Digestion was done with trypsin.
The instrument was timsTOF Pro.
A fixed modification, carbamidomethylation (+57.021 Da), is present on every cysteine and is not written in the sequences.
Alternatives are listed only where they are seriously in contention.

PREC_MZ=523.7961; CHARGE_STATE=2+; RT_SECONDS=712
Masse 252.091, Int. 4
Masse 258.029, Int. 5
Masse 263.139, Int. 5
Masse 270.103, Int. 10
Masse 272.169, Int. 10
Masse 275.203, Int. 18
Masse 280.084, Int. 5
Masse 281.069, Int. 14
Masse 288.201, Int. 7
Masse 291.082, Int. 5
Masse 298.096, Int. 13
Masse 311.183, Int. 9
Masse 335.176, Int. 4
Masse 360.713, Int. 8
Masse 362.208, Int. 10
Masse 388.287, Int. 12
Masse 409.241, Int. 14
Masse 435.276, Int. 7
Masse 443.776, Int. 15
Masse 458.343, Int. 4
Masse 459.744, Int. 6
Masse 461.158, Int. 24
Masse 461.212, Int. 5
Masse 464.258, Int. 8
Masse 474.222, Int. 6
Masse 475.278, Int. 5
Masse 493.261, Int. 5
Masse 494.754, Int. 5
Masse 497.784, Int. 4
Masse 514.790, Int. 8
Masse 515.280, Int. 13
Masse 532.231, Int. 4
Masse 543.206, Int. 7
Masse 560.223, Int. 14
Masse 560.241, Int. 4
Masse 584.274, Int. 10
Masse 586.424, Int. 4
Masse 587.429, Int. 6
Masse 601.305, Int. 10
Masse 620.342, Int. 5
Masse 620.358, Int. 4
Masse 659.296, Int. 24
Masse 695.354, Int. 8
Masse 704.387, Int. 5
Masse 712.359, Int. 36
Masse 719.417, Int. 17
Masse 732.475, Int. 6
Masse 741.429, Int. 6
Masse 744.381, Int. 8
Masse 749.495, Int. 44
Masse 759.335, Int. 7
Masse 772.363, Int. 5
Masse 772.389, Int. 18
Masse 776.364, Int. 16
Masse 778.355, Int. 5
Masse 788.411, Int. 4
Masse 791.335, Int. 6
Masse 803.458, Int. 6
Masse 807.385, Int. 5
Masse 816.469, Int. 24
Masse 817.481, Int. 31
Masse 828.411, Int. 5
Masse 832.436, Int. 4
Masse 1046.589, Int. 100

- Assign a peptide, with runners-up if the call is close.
  CHYVVLKK (confident, 99%)

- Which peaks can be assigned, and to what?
  270.103 = a2, 275.203 = y2, 280.084 = b2-H2O, 298.096 = b2, 362.208 = internal YVV, 388.287 = y3, 443.776 = y7^2+, 461.158 = b3, 514.790 = parent-H2O^2+, 515.280 = parent-NH3^2+, 532.231 = a4, 560.223 = b4, 586.424 = y5, 659.296 = b5, 732.475 = y6-NH3, 744.381 = a6, 749.495 = y6, 772.389 = b6

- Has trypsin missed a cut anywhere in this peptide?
  1 found, after K7.

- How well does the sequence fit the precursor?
  The theoretical m/z is 523.7944, which gives an error of +3.2 ppm.

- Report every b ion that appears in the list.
  b2, b3, b4, b5 and b6.